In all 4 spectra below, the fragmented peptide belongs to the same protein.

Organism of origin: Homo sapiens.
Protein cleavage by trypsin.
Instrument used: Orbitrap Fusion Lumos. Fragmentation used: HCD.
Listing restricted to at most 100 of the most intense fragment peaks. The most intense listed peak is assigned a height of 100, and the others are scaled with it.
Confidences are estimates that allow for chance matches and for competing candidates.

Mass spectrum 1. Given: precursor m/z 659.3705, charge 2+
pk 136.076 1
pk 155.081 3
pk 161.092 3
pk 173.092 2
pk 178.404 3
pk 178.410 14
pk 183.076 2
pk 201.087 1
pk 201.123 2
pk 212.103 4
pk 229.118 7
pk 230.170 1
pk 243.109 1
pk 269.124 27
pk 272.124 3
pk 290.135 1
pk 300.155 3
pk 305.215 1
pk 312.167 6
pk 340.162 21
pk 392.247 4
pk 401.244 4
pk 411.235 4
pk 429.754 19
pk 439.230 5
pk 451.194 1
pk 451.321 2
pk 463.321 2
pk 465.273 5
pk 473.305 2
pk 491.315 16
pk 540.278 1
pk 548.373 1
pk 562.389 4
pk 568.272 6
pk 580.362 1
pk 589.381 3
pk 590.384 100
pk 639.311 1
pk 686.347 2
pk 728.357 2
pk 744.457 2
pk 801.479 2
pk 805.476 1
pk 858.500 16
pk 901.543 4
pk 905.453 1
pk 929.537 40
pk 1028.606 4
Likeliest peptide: [+304.2071]-SVVPGGGAVEAA (confidence 99%)
Assignments: 155.08 (internal-PG); 161.09 (y2); 173.09 (internal-EA-28); 183.08 (internal-EA-18); 201.09 (internal-EA); 201.12 (internal-VE-28); 212.10 (internal-PGG); 229.12 (internal-VE); 243.11 (internal-GGGA); 269.12 (internal-PGGG); 272.12 (y3-18); 290.14 (y3); 300.16 (internal-AVE); 305.22 (cleaved tag); 340.16 (internal-PGGGA); 392.25 (b1); 439.23 (internal-PGGGAV); 463.32 (a2); 473.31 (b2-18); 491.32 (b2); 562.39 (a3); 590.38 (b3); 728.36 (y9); 744.46 (b5); 801.48 (b6); 858.50 (b7); 901.54 (a8); 929.54 (b8); 1028.61 (b9)

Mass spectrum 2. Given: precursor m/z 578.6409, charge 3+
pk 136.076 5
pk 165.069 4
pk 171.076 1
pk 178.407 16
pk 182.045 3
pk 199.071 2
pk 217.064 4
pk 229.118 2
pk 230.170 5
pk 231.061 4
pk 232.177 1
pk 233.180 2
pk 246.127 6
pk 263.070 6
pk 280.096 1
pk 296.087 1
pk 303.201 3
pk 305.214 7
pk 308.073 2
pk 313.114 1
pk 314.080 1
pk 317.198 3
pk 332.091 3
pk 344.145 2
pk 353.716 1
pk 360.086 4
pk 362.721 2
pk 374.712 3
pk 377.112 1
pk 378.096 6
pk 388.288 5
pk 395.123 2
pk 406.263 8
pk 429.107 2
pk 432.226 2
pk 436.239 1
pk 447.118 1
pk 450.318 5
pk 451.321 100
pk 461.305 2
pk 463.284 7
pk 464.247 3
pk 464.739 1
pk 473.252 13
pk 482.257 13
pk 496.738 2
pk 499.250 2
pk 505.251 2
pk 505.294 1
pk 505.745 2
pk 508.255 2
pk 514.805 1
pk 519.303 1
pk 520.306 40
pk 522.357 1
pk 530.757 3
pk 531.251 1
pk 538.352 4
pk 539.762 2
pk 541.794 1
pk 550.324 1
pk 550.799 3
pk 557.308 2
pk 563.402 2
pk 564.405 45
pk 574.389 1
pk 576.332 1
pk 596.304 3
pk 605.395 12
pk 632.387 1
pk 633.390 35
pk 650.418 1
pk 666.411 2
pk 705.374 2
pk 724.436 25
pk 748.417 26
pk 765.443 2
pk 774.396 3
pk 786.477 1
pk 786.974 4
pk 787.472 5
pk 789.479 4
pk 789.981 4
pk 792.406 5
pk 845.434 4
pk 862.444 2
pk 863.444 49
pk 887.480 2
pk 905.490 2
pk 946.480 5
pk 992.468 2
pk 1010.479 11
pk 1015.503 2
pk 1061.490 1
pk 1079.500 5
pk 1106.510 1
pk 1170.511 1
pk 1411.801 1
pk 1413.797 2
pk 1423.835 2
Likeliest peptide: [+304.2071]-TGGIDDM[+15.9949]C[+57.0215]LK[+304.2071] (confidence 99%)
Assignments: 229.12 (internal-ID); 231.06 (internal-DD); 263.07 (internal-DM[+15.9949]); 305.21 (cleaved tag); 308.07 (internal-M[+15.9949]C[+57.0215]); 344.15 (internal-IDD); 362.72 (y3^2); 378.10 (internal-DDM[+15.9949]); 406.26 (b1); 436.24 (y4^2); 451.32 (y1); 463.28 (b2); 520.31 (b3); 557.31 (precursor-64^3); 564.41 (y2); 605.40 (a4); 633.39 (b4); 724.44 (y3); 748.42 (b5); 845.43 (b6-18); 863.44 (b6); 946.48 (b7-64); 992.47 (b7-18); 1010.48 (b7); 1106.51 (b8-64); 1170.51 (b8)

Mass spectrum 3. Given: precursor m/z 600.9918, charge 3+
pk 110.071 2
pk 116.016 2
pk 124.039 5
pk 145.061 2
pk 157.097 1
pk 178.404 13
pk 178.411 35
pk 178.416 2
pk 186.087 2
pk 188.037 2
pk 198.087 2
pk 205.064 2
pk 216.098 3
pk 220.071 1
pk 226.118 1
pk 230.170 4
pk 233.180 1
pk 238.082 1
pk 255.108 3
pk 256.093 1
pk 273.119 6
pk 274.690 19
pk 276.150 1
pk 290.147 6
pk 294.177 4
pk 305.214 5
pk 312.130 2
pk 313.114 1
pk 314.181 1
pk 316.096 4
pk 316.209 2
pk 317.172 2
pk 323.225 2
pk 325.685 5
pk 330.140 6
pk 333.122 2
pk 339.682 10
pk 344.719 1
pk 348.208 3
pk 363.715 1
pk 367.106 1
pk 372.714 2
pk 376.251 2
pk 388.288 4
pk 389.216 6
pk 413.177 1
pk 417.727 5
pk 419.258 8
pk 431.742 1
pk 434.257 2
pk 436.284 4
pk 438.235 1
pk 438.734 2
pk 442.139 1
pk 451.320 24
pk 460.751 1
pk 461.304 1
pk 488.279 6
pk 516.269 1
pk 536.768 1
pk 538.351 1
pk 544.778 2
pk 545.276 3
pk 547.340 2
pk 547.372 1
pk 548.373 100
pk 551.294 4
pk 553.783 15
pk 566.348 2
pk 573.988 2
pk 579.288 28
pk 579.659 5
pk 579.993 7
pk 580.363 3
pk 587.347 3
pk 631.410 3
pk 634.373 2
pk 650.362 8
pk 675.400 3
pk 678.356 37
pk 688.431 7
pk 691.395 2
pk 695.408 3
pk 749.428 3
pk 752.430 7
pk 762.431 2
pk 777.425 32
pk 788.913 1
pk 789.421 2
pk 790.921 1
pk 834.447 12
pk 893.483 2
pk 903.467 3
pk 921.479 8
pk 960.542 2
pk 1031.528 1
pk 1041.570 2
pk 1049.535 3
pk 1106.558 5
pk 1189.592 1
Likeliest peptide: [+304.2071]-NC[+57.0215]VVGSQGM[+15.9949]PK[+304.2071] (confidence 99%)
Assignments: 145.06 (internal-GS); 157.10 (internal-VG); 186.09 (internal-QG); 198.09 (internal-SQ-18); 205.06 (internal-GM[+15.9949]); 216.10 (internal-SQ); 255.11 (internal-GSQ-18); 273.12 (internal-GSQ); 274.69 (y2^2); 305.21 (cleaved tag); 316.21 (y3-64^2); 330.14 (internal-GSQG); 333.12 (internal-QGM[+15.9949]); 348.21 (y3^2); 419.26 (b1); 451.32 (y1); 548.37 (y2); 551.29 (a2); 579.29 (b2); 579.66 (precursor-64^3); 579.99 (precursor-64^3 isotope); 631.41 (y3-64); 650.36 (a3); 678.36 (b3); 688.43 (y4-64); 695.41 (y3); 749.43 (a4); 752.43 (y4); 777.43 (b4); 834.45 (b5); 893.48 (a6); 903.47 (b6-18); 921.48 (b6); 960.54 (y7-64); 1031.53 (b7-18); 1049.54 (b7); 1106.56 (b8); 1189.59 (b9-64)

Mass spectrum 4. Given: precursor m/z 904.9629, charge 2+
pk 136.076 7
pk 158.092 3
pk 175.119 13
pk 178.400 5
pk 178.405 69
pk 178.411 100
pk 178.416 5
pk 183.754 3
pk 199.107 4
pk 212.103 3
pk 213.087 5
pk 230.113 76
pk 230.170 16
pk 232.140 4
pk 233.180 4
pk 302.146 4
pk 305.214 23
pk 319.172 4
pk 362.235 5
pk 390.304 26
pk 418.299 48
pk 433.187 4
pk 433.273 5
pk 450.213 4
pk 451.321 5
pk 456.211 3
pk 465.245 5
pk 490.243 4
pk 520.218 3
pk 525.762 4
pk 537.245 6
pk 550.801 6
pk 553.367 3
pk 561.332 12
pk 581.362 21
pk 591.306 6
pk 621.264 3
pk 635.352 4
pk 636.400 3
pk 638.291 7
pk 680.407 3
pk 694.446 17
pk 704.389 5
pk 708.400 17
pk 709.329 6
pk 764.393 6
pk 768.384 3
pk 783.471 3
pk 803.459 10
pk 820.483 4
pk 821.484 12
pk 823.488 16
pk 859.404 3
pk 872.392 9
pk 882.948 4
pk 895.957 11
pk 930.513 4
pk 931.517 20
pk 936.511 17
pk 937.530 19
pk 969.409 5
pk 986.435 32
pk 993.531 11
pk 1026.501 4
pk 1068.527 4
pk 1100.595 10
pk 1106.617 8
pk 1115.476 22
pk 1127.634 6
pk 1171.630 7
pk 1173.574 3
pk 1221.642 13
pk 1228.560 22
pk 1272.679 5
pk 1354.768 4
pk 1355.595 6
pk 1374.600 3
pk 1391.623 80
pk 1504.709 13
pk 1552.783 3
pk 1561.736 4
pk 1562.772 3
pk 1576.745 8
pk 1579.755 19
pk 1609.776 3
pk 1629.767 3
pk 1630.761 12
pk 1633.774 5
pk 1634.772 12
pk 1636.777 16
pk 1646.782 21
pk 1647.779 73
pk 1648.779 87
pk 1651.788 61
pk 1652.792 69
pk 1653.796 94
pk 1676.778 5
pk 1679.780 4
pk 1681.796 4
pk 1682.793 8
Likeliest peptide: [+304.2071]-IYLENYATSMGSR (confidence 99%)
Assignments: 136.08 (Imm-Y); 158.09 (y1-17); 175.12 (y1); 302.15 (y3-17); 305.21 (cleaved tag); 319.17 (y3); 390.30 (a1); 418.30 (b1); 433.19 (y4-17); 450.21 (y4); 520.22 (y5-17); 537.25 (y5); 553.37 (a2); 581.36 (b2); 621.26 (y6-17); 638.29 (y6); 694.45 (b3); 709.33 (y7); 823.49 (b4); 872.39 (y8); 895.96 (precursor-18^2); 937.53 (b5); 969.41 (y9-17); 986.44 (y9); 1100.60 (b6); 1115.48 (y10); 1171.63 (b7); 1228.56 (y11); 1272.68 (b8); 1374.60 (y12-17); 1391.62 (y12)

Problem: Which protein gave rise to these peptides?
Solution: T-complex protein 1 subunit alpha (TCP1, P17987).

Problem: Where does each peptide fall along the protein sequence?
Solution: NCVVGSQGMPK (217-227), TGGIDDMCLK (289-298), SVVPGGGAVEAA (407-418), IYLENYATSMGSR (421-433).

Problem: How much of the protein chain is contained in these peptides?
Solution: Of the 556 residues in the protein, the peptides cover 46, or 8%.